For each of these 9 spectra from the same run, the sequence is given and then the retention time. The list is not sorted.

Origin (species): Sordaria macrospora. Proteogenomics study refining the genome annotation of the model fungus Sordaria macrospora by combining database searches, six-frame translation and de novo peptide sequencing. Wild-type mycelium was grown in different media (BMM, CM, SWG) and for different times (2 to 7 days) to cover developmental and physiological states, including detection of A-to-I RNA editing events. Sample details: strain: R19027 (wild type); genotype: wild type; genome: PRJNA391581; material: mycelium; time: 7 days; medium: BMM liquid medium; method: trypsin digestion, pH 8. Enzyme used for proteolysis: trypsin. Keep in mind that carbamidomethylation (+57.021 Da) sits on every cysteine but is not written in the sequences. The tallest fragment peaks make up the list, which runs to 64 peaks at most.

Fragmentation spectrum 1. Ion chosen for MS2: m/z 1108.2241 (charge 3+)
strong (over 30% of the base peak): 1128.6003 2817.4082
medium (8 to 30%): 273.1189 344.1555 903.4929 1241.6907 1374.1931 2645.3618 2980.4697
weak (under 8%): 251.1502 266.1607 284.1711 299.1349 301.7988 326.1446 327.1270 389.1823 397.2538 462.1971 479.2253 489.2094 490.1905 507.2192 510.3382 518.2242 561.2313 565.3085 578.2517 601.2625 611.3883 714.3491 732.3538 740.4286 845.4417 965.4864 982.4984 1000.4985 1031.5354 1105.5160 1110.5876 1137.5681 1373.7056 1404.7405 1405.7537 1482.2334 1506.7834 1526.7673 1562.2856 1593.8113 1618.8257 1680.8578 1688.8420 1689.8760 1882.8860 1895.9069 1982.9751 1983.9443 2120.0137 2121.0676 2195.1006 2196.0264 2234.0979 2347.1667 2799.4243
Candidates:
1) SNAAYATGQLILHSTDSSTYLPQYETILHK, 0.99
Peak annotations: y9 1128.60, b3 273.12, b4 344.16, y10 1241.69, y7 903.49, y18 2120.01, y2 284.17, y25-NH3 2799.42, y3 397.25, b5 507.22, y5 611.39, y9-H2O 1110.59, b4-NH3 327.13, PQYE internal 518.22, PQYETI internal 732.35, y11 1404.74, b6-NH3 561.23, b5-NH3 490.19, y2-H2O 266.16, y17 1982.98, y8 1031.54, y6 740.43, LH internal 251.15, y16 1895.91, a5 479.23, b6 578.25, b22-H2O^2 1137.57, y4 510.34, b5-H2O 489.21, b4-H2O 326.14, PQY internal 389.18
Eluted at 70.7 min

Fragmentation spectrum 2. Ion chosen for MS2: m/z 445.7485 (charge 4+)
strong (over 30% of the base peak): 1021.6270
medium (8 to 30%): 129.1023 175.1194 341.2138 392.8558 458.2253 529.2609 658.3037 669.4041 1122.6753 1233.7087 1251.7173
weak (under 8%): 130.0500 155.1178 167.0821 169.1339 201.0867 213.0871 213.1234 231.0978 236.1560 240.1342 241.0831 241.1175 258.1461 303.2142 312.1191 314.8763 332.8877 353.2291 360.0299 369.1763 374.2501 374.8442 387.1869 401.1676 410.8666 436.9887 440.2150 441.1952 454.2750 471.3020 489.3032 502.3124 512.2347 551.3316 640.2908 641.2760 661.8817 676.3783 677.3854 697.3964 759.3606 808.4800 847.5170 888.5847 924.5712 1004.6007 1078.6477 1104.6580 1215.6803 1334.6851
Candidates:
1) KEEAAETPVRPTPAKR, 0.99
Peak annotations: y9 1021.63, y10 1122.68, b6 658.30, b5 529.26, y11 1251.72, y1 175.12, y11-H2O 1233.71, y9^3 341.21, y6 669.40, b4 458.23, y8 924.57, y9-NH3 1004.60, y4 471.30, y3 374.25, y12^2 661.88, b2-H2O 240.13, y9-H2O^2 502.31, y13^2 697.40, y10-H2O 1104.66, y4^2 236.16, b5-NH3 512.23, EA internal 201.09, b2 258.15, y2 303.21, PVR internal 353.23, b6-H2O 640.29, EEAA internal 401.17, PVRPT internal 551.33, b6-NH3 641.28, b4-H2O 440.22, b3-H2O 369.18, b3 387.19, ET internal 231.10, ET-H2O internal 213.09, y7-NH3 808.48, b4-NH3 441.20, b2-NH3 241.12, b7 759.36, y4-NH3 454.28
Eluted at 3.5 min

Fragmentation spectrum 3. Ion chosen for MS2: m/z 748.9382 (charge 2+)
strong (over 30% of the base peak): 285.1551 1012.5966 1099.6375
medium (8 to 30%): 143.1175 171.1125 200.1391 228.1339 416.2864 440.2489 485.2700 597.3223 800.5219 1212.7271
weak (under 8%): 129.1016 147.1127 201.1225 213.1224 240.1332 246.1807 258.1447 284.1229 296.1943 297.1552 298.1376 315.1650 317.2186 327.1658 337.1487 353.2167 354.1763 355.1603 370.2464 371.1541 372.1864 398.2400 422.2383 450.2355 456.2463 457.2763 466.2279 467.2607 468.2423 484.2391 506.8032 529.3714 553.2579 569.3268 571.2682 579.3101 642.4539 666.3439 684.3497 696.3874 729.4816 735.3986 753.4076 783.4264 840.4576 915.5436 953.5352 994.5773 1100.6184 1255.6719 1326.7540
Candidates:
1) GINLSPDASLIVGLK, 0.99
Peak annotations: y10 1012.60, b3 285.16, y11 1099.64, a2 143.12, IN internal 228.13, b2 171.11, y8 800.52, y4 416.29, IN-CO internal 200.14, PDASLI internal 597.32, y12 1212.73, b5 485.27, b5-NH3 468.24, NLS internal 315.17, a4 370.25, PDASL internal 484.24, y5 529.37, b4 398.24, y3 317.22, y9 915.54, a5 457.28, PDA internal 284.12, b5-H2O 467.26, y7 729.48, y6 642.45, y10^2 506.80, LS internal 201.12, y1 147.11, y10-H2O 994.58, y13 1326.75, NLS-H2O internal 297.16, y1-H2O 129.10, SPDA internal 371.15
Eluted at 77.4 min

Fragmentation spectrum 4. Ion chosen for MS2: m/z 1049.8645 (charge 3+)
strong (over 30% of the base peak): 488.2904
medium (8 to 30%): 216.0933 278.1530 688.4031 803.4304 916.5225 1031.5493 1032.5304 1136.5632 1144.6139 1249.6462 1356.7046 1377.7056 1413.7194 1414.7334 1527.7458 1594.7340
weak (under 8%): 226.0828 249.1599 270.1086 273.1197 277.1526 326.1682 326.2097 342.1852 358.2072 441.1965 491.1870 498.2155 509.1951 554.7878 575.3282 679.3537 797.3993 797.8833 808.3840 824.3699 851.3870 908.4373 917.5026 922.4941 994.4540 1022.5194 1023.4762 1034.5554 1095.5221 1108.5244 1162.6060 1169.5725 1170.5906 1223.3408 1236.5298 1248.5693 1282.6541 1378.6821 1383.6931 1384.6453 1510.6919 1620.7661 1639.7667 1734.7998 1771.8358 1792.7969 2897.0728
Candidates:
1) SQGTSTPIHNILQNENGPDLDIDSIPIMK, 0.99
Peak annotations: y4 488.29, b12 1249.65, y7 803.43, y9 1031.55, y12 1356.70, y2 278.15, y10 1144.61, y14 1527.75, y13 13C 1414.73, y13 1413.72, b13 1377.71, b11 1136.56, y8 916.52, y6 688.40, b10 1023.48, y25-H2O^2 1378.68, b3 273.12, GPD internal 270.11, PDLD internal 441.20, b15 1620.77, PIM internal 342.19, PIHNI internal 575.33, y15-NH3 1639.77, PDL internal 326.17
Eluted at 79.6 min

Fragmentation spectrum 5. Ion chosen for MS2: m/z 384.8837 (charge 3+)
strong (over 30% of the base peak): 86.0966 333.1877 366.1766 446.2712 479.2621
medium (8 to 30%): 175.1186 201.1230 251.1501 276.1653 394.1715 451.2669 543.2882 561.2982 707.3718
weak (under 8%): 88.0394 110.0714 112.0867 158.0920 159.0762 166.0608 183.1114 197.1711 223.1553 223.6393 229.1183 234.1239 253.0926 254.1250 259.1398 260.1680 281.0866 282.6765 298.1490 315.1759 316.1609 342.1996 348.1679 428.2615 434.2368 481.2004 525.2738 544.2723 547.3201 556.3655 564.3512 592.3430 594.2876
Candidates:
1) LHDLLDLGTR, 0.99
Peak annotations: imm(L/I) 86.10, y3 333.19, b3 366.18, b4 479.26, y4 446.27, b2 251.15, y5 561.30, b6 707.37, y1 175.12, DL-CO internal 201.12, y2 276.17, a4 451.27, y5-H2O 543.29, b5 592.34, imm(D) 88.04, y1-NH3 158.09, HD internal 253.09, b3-H2O 348.17, imm(H) 110.07, DL internal 229.12, y3-H2O 315.18, y3-NH3 316.16, a5 564.35, y4^2 223.64, a2 223.16, y5-NH3 544.27, y2-NH3 259.14, imm(R-NH3) 112.09, y4-H2O 428.26, DLL internal 342.20, GT internal 159.08
Eluted at 44.6 min

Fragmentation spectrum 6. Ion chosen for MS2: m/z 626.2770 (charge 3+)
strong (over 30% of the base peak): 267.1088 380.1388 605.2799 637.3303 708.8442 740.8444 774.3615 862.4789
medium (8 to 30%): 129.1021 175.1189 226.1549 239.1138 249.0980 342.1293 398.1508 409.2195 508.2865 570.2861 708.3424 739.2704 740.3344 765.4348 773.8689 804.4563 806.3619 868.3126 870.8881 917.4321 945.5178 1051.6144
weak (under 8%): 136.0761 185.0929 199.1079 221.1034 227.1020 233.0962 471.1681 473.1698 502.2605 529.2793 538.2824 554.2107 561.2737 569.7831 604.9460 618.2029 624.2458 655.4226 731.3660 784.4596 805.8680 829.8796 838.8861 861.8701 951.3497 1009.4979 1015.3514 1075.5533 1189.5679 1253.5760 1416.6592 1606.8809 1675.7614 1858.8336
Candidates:
1) HEMPEDEM[+15.9949]PKEVAYR, 0.99
Peak annotations: y7 862.48, b2 267.11, b3-H2O 380.14, y5 637.33, a2 239.11, b3 398.15, y8-CH4SO 945.52, b2-H2O 249.10, y4 508.29, y12-CH4SO^2 708.34, b6 739.27, b7 868.31, y12^2 740.33, y1 175.12, PED internal 342.13, PK internal 226.15, y6 765.43, y3 409.22, y13-CH4SO^2 773.87, y10 1253.58, PE internal 227.10, y13^2 805.87, y9^2 569.78, precursor-CH4SO^3 604.95, y14-CH4SO 1675.76, MPED internal 473.17, y9-NH3^2 561.27, y14-NH3^2 861.87, b5 624.25, b8-CH4SO 951.35, imm(Y) 136.08, b8 1015.35, PE-CO internal 199.11
Eluted at 19.8 min

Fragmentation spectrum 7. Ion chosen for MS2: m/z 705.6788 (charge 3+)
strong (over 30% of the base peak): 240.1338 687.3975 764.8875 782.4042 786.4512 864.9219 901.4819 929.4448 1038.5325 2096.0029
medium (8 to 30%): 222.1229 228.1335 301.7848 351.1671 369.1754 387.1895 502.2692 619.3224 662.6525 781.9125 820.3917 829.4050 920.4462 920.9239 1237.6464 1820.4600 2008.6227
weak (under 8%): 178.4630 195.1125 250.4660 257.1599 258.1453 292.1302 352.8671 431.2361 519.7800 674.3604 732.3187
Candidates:
1) EKEAEYQAQHDVGKAQQR, 0.99
Peak annotations: y16^2 929.44, y15^2 864.92, b2-H2O 240.13, y13^2 764.89, y6 687.40, y7 786.45, y8 901.48, y9 1038.53, y16-H2O^2 920.45, y4 502.27, y14^2 829.41, y11^2 619.32, b3-H2O 369.18, b3 387.19, y16-NH3^2 920.92, y11 1237.65, y14-H2O^2 820.39, b6-H2O 732.32, y12-H2O^2 674.36, y9^2 519.78, b2 258.15, y3 431.24, GKA internal 257.16, YQ internal 292.13
Eluted at 0.2 min

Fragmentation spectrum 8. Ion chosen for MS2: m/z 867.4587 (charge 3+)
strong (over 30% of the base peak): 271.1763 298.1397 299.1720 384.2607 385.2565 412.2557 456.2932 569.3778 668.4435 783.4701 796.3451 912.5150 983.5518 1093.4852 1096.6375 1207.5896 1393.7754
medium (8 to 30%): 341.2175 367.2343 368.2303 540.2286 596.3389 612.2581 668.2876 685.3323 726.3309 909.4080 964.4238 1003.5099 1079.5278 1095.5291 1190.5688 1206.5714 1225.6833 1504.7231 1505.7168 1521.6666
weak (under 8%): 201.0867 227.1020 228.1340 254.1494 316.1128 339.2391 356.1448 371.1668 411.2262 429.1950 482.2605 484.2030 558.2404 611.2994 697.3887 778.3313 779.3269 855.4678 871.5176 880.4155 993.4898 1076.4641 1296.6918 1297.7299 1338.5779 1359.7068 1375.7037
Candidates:
1) AGGLLPSPEEQQPAELAEDVLAPLR, 0.99
Peak annotations: y4 456.29, y13 1393.78, y9 983.55, y3 385.26, y8 912.52, y5 569.38, b5 412.26, b4 299.17, y7 783.47, y10 1096.64, y6 668.44, b12 1207.59, a5 384.26, PAE internal 298.14, y2-NH3 271.18, y11 1225.68, PSPEEQ internal 668.29, b11 1079.53, b15 13C 1505.72, b15 1504.72, y3-NH3 368.23, b7 596.34, b12-NH3 1190.57, PSPEE internal 540.23, GGLL internal 341.22, b14 1375.70, PEE internal 356.14, LAED internal 429.20, PAEL internal 411.23, GGL internal 228.13, PE internal 227.10, AED internal 316.11, PEEQ internal 484.20, AE internal 201.09, PAELAE internal 611.30, y13^2 697.39, PAELA internal 482.26
Eluted at 96.0 min

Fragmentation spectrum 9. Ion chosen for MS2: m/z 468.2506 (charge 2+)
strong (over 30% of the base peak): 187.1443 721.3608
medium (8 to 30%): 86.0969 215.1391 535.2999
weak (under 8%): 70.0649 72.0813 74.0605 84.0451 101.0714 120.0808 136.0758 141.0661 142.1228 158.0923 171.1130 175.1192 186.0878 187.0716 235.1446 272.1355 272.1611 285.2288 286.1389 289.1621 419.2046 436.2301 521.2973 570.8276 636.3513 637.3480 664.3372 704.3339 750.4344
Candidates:
1) TLGEVFNR, 0.99
Peak annotations: a2 187.14, y6 721.36, y4 535.30, b2 215.14, imm(L/I) 86.10, y3 436.23, y1 175.12, y5 664.34, a1 74.06, y1-NH3 158.09, imm(V) 72.08, y6-NH3 704.33, GE internal 187.07, GEV internal 286.14, b3 272.16, y3-NH3 419.20, imm(F) 120.08, y2-NH3 272.14, y2 289.16, LG internal 171.11, imm(E-H2O) 84.05
Eluted at 31.8 min